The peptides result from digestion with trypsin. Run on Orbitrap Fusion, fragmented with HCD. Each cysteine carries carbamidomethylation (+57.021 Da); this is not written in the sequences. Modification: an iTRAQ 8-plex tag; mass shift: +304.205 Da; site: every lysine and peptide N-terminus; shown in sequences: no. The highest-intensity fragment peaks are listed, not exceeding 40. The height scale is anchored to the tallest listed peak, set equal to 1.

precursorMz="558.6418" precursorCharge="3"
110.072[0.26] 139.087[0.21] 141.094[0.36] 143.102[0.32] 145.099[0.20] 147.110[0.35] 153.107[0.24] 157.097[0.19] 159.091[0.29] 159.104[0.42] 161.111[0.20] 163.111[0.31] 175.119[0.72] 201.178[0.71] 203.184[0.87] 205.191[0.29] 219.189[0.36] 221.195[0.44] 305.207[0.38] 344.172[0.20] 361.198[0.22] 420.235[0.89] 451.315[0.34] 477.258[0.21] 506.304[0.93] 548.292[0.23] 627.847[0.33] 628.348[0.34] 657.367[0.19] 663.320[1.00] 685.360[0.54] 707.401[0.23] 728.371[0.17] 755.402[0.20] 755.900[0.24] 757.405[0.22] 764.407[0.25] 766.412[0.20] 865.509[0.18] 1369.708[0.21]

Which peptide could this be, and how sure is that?
DGADFAKWR
Match probability: 99%

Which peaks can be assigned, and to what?
159.091 -> W immonium, 175.119 -> y1+, 344.172 -> y2-NH3+, 361.198 -> y2+, 420.235 -> b1+, 477.258 -> b2+, 506.304 -> y5++, 548.292 -> b3+, 627.847 -> y8++, 628.348 -> y8++ 13C, 657.367 -> b7++, 663.320 -> b4+

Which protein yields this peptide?
Fructose-bisphosphate aldolase (ALDOA, A0A8D1HN75), residues 313 to 321; it is shared, with other genes numbering 7.

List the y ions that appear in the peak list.
y1, y2, y5 and y8.